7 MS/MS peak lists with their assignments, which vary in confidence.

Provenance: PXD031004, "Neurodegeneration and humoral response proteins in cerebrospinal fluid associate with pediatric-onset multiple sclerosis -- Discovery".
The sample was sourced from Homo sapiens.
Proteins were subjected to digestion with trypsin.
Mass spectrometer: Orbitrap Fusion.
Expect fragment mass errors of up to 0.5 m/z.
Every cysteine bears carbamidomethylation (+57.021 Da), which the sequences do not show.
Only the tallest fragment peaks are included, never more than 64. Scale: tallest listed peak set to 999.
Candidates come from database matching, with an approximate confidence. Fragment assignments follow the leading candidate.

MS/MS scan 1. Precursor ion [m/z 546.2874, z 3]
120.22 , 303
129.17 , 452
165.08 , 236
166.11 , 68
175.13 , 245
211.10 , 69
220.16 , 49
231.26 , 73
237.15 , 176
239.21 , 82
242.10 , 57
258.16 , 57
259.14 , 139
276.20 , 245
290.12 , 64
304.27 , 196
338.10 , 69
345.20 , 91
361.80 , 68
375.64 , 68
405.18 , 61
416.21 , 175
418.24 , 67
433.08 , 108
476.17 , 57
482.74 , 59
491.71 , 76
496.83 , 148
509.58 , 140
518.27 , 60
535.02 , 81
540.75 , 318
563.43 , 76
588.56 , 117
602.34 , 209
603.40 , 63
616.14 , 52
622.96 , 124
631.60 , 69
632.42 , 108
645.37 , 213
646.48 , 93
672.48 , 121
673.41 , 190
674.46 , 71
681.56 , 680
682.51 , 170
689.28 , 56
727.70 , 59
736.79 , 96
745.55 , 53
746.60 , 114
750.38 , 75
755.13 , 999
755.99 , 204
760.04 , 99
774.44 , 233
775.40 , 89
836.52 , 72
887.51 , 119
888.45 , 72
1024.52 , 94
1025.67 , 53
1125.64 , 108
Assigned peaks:
y1: 175.13
y2: 304.27
y5: 645.37
y6: 774.44
y7: 887.51
y8: 1024.52
y9: 1125.64
y9^2+: 563.43
y11^2+: 681.56
y12^2+: 745.55
b2: 276.20
b6: 750.38
b6^2+: 375.64
b8^2+: 496.83
y3-NH3: 416.21
y10-H2O^2+: 622.96
y11-H2O^2+: 672.48
b2-H2O: 258.16
b2-NH3: 259.14
immonium F: 120.22
y5 isotope: 646.48
y6 isotope: 775.40
y7 isotope: 888.45
y8 isotope: 1025.67
Top candidate: FQVHTHLQ[Deamidated]VIEER
Confidence: very high, 99%
Formula: C73H113N21O22
Monoisotopic mass: 1635.8369 Da
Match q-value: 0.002
Species: Homo sapiens

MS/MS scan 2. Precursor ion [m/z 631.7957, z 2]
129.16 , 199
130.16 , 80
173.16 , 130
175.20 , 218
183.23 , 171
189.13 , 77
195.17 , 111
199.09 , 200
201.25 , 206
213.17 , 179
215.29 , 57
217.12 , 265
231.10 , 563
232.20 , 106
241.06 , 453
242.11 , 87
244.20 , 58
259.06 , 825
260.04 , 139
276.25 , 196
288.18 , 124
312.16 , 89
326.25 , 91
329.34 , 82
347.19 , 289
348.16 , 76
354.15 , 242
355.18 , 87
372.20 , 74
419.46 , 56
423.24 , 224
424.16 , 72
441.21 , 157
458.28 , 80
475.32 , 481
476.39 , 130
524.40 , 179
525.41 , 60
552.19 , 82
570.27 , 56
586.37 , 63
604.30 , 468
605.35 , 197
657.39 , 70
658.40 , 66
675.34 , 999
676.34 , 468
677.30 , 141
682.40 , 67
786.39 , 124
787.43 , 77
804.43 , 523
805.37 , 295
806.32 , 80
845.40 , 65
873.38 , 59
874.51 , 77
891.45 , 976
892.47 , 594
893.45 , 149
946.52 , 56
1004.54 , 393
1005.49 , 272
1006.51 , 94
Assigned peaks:
y1: 175.20
y2: 276.25
y3: 347.19
y4: 475.32
y5: 604.30
y6: 675.34
y7: 804.43
y8: 891.45
y9: 1004.54
b2: 259.06
b3: 372.20
y4-NH3: 458.28
y5-H2O: 586.37
y6-H2O: 657.39
y7-H2O: 786.39
y8-H2O: 873.38
y8-NH3: 874.51
b2-H2O: 241.06
b3-H2O: 354.15
b4-H2O: 441.21
b5-H2O: 570.27
a2: 231.10
y4 isotope: 476.39
y5 isotope: 605.35
y6 isotope: 676.34
y7 isotope: 805.37
y8 isotope: 892.47
y9 isotope: 1005.49
Top candidate: Q[Deamidated]ELSEAEQATR
Confidence: very high, 98%
Formula: C50H83N15O23
Monoisotopic mass: 1261.5786 Da
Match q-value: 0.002
Species: Homo sapiens

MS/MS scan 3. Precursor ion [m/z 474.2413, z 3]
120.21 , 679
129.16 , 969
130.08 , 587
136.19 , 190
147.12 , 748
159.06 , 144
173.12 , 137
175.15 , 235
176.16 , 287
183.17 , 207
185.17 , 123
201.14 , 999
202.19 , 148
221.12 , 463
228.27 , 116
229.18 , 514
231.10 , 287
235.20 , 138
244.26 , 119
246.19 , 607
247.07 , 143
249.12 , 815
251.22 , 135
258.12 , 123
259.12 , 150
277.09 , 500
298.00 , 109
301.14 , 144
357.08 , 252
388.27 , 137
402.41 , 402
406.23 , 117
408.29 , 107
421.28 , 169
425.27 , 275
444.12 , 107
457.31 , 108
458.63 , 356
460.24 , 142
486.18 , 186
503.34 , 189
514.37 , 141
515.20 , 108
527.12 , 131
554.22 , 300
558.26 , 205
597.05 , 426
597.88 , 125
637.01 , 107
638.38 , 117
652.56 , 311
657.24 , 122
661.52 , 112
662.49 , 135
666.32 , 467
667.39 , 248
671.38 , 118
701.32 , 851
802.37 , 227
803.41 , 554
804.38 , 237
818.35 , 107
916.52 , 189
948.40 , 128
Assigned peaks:
y1: 147.12
y2: 246.19
y4: 503.34
y5: 666.32
y6: 803.41
y6^2+: 402.41
y7: 916.52
y7^2+: 458.63
y9^2+: 597.05
y10^2+: 661.52
b2: 229.18
y1-H2O: 129.16
a2: 201.14
immonium F: 120.21
immonium Y: 136.19
y5 isotope: 667.39
y6 isotope: 804.38
Top candidate: VQ[Deamidated]FELHYQEVK
Confidence: very high, 98%
Formula: C66H97N15O20
Monoisotopic mass: 1419.7034 Da
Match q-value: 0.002
Species: Homo sapiens

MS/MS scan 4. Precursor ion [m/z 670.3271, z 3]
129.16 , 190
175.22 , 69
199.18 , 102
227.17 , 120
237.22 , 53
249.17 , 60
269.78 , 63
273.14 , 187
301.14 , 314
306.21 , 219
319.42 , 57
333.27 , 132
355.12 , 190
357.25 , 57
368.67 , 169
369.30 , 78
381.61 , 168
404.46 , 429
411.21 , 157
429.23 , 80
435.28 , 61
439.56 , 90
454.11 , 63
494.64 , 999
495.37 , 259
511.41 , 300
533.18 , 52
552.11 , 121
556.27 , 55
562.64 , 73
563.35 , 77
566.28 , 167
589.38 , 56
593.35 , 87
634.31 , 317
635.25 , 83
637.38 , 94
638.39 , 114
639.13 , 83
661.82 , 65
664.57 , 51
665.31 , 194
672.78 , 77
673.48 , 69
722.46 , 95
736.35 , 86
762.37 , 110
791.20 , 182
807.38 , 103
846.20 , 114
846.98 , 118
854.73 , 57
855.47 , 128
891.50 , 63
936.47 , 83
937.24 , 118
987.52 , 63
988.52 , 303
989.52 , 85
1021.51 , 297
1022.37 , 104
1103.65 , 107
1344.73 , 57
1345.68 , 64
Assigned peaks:
y1: 175.22
y2: 306.21
y3: 435.28
y4: 563.35
y5: 634.31
y6: 762.37
y7: 891.50
y8: 988.52
y8^2+: 494.64
y9: 1103.65
y9^2+: 552.11
y12: 1344.73
y12^2+: 672.78
y13^2+: 722.46
y14^2+: 791.20
y16^2+: 936.47
b2: 301.14
b3: 429.23
b4: 566.28
b5: 665.31
b5^2+: 333.27
b6: 736.35
b7: 807.38
b7^2+: 404.46
b9: 1021.51
b9^2+: 511.41
b3-H2O: 411.21
a2: 273.14
b6^2+ or y9^3+: 368.67
y11^2+ or a5: 637.38
y5 isotope: 635.25
y8 isotope: 989.52
b9 isotope: 1022.37
Top candidate: HYQHVAAVDPEKAQQ[Deamidated]MR
Confidence: high, 90%
Other possibilities: HYQHVAAVDPEKAQ[Deamidated]QMR - very low, 10%
Same sequence; the site is what is uncertain.
Formula: C86H133N27O27S
Monoisotopic mass: 2007.9585 Da
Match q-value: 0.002
Species: Homo sapiens

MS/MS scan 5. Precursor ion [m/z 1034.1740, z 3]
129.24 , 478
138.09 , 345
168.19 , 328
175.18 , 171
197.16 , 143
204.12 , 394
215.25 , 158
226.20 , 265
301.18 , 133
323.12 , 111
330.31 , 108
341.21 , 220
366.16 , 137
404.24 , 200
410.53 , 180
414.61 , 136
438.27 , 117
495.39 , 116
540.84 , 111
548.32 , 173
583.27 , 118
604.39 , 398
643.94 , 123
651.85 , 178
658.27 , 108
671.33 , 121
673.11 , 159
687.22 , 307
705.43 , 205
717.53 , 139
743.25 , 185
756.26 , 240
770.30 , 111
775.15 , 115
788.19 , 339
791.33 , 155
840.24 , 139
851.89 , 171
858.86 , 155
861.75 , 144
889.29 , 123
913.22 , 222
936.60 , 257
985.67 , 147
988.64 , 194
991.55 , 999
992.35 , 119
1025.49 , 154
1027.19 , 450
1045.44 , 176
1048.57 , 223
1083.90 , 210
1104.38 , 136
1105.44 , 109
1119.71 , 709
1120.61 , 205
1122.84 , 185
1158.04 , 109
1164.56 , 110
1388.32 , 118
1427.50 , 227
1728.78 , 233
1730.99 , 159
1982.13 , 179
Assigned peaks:
y1: 175.18
y3: 404.24
y5: 604.39
y15: 1728.78
y18^2+: 991.55
y19^2+: 1027.19
y20^2+: 1083.90
b7: 788.19
b9: 1048.57
b10: 1119.71
b13^2+: 687.22
b7-H2O: 770.30
a3: 301.18
Top candidate: KLSENTDFLAPGVSSFTDSNQ[Deamidated]QESITKR
Confidence: low, 45%
Other possibilities: KLSENTDFLAPGVSSFTDSN[Deamidated]QQESITKR - very low, 35%
Same sequence; the site is what is uncertain.

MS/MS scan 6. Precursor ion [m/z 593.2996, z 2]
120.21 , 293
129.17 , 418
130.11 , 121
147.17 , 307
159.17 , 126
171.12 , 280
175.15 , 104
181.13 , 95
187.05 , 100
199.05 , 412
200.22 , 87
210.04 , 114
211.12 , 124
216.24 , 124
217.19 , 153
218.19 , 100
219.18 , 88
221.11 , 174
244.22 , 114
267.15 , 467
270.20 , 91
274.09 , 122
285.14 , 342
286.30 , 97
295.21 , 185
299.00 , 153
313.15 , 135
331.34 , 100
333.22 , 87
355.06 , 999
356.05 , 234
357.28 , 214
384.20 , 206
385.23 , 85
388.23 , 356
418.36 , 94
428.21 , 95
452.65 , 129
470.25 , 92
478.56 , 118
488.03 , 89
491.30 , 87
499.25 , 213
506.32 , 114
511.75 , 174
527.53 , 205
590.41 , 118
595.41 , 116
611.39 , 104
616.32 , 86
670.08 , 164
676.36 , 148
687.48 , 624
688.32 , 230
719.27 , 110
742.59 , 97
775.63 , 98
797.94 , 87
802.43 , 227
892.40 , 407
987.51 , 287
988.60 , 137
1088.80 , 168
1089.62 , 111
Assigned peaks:
y1: 147.17
y2: 218.19
y3: 331.34
y4: 491.30
y5: 590.41
y6: 687.48
y7: 802.43
y9: 987.51
b2: 199.05
b3: 313.15
b4: 384.20
b5: 499.25
y1-H2O: 129.17
b2-H2O: 181.13
b3-H2O: 295.21
a2: 171.12
a3: 285.14
y6 isotope: 688.32
y9 isotope: 988.60
Top candidate: PTNADPVCLAK
Confidence: very high, 99%
Formula: C50H84N14O17S
Monoisotopic mass: 1184.5860 Da
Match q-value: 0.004
Species: Homo sapiens
Specificity: one end was not made by the enzyme

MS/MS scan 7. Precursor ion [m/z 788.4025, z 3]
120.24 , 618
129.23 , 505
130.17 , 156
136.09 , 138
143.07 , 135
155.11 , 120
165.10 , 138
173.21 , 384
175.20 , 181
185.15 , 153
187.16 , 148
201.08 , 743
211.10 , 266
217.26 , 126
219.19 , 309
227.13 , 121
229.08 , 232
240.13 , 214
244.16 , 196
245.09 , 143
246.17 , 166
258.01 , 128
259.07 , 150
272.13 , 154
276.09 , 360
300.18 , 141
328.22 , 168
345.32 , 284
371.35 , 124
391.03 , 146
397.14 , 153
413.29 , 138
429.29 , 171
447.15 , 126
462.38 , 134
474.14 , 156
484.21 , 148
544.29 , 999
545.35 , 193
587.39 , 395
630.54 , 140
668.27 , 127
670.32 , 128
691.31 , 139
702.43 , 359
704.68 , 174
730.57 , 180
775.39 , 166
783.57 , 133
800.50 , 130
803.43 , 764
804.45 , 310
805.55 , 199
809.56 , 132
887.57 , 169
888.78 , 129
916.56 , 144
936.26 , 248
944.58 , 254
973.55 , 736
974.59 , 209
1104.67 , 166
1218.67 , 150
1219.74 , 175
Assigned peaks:
y1: 175.20
y3: 345.32
y5: 587.39
y6: 702.43
y7: 803.43
y8: 916.56
y9: 973.55
y10: 1104.67
y11: 1218.67
y13^2+: 730.57
y17^2+: 944.58
b2: 201.08
b7: 775.39
b11^2+: 630.54
y3-NH3: 328.22
a2 or y3^2+: 173.21
immonium F: 120.24
y7 isotope: 804.45
y9 isotope: 974.59
Top candidate: AEFQDALEKLNMGITDLQ[Deamidated]GLR
Confidence: very high, 98%
Formula: C102H167N27O35S
Monoisotopic mass: 2362.1839 Da
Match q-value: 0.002